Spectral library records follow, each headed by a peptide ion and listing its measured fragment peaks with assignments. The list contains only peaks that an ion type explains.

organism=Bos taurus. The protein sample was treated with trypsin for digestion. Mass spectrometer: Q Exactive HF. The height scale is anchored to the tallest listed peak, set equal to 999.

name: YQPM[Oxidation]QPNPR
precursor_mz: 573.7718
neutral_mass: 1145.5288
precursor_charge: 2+
ms2:
- [101.0712, 80, "immonium Q"]
- [136.0755, 999, "immonium Y"]
- [175.1188, 100, "y1"]
- [226.1181, 35, "int QP"]
- [245.0949, 98, "int PM[Oxidation]"]
- [255.1446, 29, "y2-NH3"]
- [272.1717, 38, "y2"]
- [275.1019, 171, "b2-NH3"]
- [292.1283, 221, "b2"]
- [373.1526, 18, "int QPM[Oxidation]"]
- [396.2091, 25, "y7-CH4SO 2+"]
- [428.2103, 398, "y7 2+"]
- [483.2660, 152, "y4"]
- [611.3232, 95, "y5"]
- [694.3644, 22, "y6-CH4SO"]
- [758.3599, 26, "y6"]
- [791.4138, 387, "y7-CH4SO"]
- [855.4123, 367, "y7"]
Conf.: 99%